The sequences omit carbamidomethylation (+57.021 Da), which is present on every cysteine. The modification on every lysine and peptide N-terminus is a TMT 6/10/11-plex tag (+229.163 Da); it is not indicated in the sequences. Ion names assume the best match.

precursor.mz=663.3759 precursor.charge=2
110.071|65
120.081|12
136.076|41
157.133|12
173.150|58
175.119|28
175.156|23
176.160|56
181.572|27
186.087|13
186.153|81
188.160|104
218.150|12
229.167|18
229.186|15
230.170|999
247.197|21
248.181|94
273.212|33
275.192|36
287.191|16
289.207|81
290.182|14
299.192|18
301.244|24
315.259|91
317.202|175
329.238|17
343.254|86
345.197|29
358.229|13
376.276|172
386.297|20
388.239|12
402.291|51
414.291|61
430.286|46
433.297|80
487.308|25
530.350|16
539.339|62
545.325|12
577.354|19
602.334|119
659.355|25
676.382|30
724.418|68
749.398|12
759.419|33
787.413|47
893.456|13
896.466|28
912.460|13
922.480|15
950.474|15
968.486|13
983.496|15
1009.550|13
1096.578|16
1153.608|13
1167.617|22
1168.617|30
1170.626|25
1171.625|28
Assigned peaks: 376.276 (y1); 539.339 (y2); 724.418 (y4); 896.466 (y6); 1009.550 (y7); 317.202 (b1); 430.286 (b2); 487.308 (b3); 602.334 (b4); 659.355 (b5); 787.413 (b6); 950.474 (b7); 289.207 (a1); 402.291 (a2); 759.419 (a6); 922.480 (a7); 136.076 (Imm-Y); 230.170 (intact tag)
Assignment: SIGDGQYK - 0.99
Formula: C53[13C]8H98N12[15N]2O18 | Calculated monoisotopic mass: 1324.7393 Da | Share of listed intensity explained: 58% | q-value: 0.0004 | From protein: Integrin-linked kinase-associated serine/threonine phosphatase 2C (Ilkap, Q8R0F6) | Location: 292-299 | Taxon: Mus musculus

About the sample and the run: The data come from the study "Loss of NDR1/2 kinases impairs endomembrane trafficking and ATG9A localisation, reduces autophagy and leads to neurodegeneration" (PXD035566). The sample was taken from Mus musculus. The sample: strain: C57BL/6J background; material: hippocampus; time: postnatal day 20; extract: total proteome (phospho-enrichment flow-through), high-pH reversed-phase fraction; tmt mix: 5 control and 5 Ndr1/2 double knockout hippocampi; fraction: high-pH fraction 4. Proteins were subjected to digestion with trypsin. The peptide ions were fragmented by HCD; the mass spectrometer was Orbitrap Eclipse.